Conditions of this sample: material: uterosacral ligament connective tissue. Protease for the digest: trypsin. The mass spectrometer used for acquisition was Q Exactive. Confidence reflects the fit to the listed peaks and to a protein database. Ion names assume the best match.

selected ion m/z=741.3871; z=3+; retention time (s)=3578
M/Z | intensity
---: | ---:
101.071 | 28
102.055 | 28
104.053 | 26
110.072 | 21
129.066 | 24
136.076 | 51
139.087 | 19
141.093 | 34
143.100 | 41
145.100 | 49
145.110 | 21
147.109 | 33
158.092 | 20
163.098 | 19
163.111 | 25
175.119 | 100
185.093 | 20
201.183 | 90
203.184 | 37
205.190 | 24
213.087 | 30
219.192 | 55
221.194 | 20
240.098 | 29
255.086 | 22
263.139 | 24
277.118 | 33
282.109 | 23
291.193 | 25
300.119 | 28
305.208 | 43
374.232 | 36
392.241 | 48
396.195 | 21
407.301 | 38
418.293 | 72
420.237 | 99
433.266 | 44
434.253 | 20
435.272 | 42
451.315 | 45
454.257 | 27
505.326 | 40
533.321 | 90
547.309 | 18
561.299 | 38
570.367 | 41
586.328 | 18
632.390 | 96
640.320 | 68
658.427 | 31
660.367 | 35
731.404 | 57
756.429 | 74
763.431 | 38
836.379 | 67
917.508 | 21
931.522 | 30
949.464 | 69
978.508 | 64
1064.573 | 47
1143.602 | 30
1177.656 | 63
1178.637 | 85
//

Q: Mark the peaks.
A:
175.119: y1 +R
561.299: y5
660.367: y6 +V
731.404: y7 +A
931.522: y9 +SL
1143.602: y11 +PD
420.237: b1 +(+304.21)-D
533.321: b2 +I
632.390: b3 +V
763.431: b4 +M
158.092: y1-NH3
392.241: a1
505.326: a2
282.109: int(SPD-H2O)
300.119: int(SPD)
101.071: Imm-Q
102.055: Imm-E
104.053: Imm-M

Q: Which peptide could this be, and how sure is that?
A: (+304.21)-DIVMTQSPDSLAVSLGER
Certainty: confident

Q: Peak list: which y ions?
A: y1, y5, y6, y7, y9 and y11.

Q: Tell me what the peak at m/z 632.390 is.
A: The peak at m/z 632.390 is assigned to b3, which represents the first 3 residues (DIV), charge 1+.